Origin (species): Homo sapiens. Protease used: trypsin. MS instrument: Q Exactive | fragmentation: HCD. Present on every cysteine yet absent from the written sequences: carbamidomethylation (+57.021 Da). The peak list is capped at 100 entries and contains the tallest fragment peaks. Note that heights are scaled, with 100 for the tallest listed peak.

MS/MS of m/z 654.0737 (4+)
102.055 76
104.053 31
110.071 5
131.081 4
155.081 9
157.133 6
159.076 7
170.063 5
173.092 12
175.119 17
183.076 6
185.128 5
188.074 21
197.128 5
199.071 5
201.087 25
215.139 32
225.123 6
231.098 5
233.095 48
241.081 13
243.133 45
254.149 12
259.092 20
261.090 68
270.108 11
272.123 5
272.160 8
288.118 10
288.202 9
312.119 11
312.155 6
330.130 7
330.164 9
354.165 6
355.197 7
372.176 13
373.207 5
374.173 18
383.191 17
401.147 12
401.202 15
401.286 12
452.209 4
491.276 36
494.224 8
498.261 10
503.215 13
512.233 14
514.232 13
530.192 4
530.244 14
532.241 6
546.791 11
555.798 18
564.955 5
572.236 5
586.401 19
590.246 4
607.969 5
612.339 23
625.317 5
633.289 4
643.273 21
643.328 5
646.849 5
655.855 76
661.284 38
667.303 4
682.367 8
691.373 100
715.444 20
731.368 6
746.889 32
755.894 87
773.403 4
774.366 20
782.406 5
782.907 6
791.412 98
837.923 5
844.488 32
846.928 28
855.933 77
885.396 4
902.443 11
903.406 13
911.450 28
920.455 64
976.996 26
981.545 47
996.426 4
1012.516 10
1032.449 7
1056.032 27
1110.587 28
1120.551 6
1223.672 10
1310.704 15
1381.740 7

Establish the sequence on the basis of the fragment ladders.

At charge 4+, a precursor m/z of 654.0737 gives a neutral mass of 2612.266 Da.

Start at 19.018 (water plus a proton) and follow the y series from the C-terminus:
y1 175.119: +156.101 = R
y2 288.202: +113.083 = L/I
y3 401.286: +113.084 = L/I
y5 586.401: +185.115 = possibly G + K
y6 715.444: +129.043 = E
y7 844.488: +129.044 = E
y8 981.545: +137.057 = H
y9 1110.587: +129.042 = E
y10 1223.672: +113.085 = L/I
y11 1310.704: +87.032 = S
y12 1381.740: +71.036 = A
Step from the final y ion to the whole peptide (MH+): 1231.53 = a gap that this step does not resolve

For the b series, read from the N-terminus and start from a proton (1.007):
b2 261.090: +260.083 = possibly E + M
b3 374.173: +113.083 = L/I
b4 503.215: +129.042 = a mass that would fit E
b5 590.246: +87.031 = S
b6 661.284: +71.038 = A
b7 774.366: +113.082 = L/I
b8 903.406: +129.040 = E
b9 1032.449: +129.043 = E

Across the two ladders, b 1032.449 to the complement of y 1381.740: 200.09 = possibly A + E

Putting the steps together: [gap 260.083]L[gap 129.042]SALEE[gap 200.09]ASLEHEE[gap 185.115]LLR. This is not a full sequence. Any L could be I.

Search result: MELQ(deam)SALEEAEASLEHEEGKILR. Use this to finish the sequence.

- ME: calculated 260.083, observed 260.083
- Q(deam): calculated 129.043, observed 129.042
- AE: calculated 200.080, observed 200.09
- GK: calculated 185.116, observed 185.115
Total: 2612.264 Da calculated, 2612.266 Da from the precursor.

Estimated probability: 0.99
Ions assigned: 175.119 y(1), 288.202 y(2), 401.286 y(3), 586.401 y(5), 715.444 y(6), 844.488 y(7), 981.545 y(8), 491.276 y(8)²⁺, 1110.587 y(9), 555.798 y(9)²⁺, 1223.672 y(10), 612.339 y(10)²⁺, 1310.704 y(11), 655.855 y(11)²⁺, 1381.740 y(12), 691.373 y(12)²⁺, 755.894 y(13)²⁺, 791.412 y(14)²⁺, 855.933 y(15)²⁺, 920.455 y(16)²⁺, 976.996 y(17)²⁺, 1012.516 y(18)²⁺, 1056.032 y(19)²⁺, 1120.551 y(20)²⁺, 261.090 b(2), 374.173 b(3), 503.215 b(4), 590.246 b(5), 661.284 b(6), 774.366 b(7), 903.406 b(8), 1032.449 b(9), 885.396 b(16)²⁺, 546.791 y(9)-H2O²⁺, 646.849 y(11)-H2O²⁺, 682.367 y(12)-H2O²⁺, 746.889 y(13)-H2O²⁺, 782.406 y(14)-H2O²⁺, 782.907 y(14)-NH3²⁺, 846.928 y(15)-H2O²⁺, 911.450 y(16)-H2O²⁺, 572.236 b(5)-H2O, 643.273 b(6)-H2O, 233.095 a(2), 633.289 a(6), 131.081 internal SA-CO, 157.133 internal AL-CO, 159.076 internal SA, 173.092 internal EA-CO, 183.076 internal EA-H2O, 185.128 internal AL, 201.087 internal EA, 215.139 internal EL-CO, 225.123 internal EL-H2O, 231.098 internal EE-CO, 241.081 internal EE-H2O, 243.133 internal EL, 254.149 internal SAL-H2O, 259.092 internal EE, 270.108 internal Q(deam)SA-H2O, 272.123 internal AEA, 272.160 internal SAL, 288.118 internal Q(deam)SA, 312.119 internal EEA-H2O, 312.155 internal LQ(deam)S-H2O, 330.130 internal EEA, 330.164 internal LQ(deam)S, 354.165 internal ELQ(deam)-H2O, 372.176 internal ELQ(deam), 401.202 internal LQ(deam)SA, 102.055 immonium E, 104.053 immonium M, 110.071 immonium H